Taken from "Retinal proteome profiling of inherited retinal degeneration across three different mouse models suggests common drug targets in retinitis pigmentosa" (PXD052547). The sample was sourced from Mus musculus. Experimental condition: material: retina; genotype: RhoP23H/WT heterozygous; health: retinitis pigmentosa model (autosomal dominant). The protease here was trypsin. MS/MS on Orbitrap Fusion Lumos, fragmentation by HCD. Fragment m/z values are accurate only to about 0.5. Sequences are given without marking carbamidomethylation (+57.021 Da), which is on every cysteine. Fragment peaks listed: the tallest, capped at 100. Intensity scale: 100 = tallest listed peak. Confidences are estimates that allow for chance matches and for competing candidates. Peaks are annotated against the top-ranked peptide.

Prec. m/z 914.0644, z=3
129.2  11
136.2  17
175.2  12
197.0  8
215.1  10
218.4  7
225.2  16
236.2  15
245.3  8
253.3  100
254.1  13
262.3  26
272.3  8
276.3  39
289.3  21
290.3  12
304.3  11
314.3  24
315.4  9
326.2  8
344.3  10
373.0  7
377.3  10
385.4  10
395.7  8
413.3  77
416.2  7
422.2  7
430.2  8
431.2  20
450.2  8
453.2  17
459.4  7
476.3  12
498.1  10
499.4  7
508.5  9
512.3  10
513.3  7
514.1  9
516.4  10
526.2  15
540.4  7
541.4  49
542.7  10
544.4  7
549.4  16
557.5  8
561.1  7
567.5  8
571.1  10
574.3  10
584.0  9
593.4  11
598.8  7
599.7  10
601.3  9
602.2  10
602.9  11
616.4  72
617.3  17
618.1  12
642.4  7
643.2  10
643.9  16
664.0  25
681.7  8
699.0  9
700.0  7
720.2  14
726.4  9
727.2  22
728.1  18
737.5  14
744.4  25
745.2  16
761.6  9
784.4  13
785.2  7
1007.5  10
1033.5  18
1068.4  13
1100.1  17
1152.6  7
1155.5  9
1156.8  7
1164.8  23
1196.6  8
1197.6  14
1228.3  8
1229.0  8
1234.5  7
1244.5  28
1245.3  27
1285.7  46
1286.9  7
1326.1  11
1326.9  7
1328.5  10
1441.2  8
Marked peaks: 175.2 y_1 +R, 276.3 y_2 +T, 1197.6 y_9, 664.0 y_10++ +E, 1007.5 y_17++, 1164.8 y_19++ +QW, 253.3 b_2 +DH, 413.3 b_3 +C, 541.4 b_4 +Q, 727.2 b_5 +W, 784.4 b_6 +G, 602.2 b_10++, 642.4 b_11-H2O++, 699.0 b_12-H2O++, 225.2 a_2, 136.2 immonium Y, 785.2 b_6 isotope
Matches:
  DHCQWGSPFSVIEYECKPN(deam)ETR (20%)
  DHCQ(deam)WGSPFSVIEYECKPNETR (5%)
  another sequence or form (75%)
Positional isomers that this scan does not fully resolve.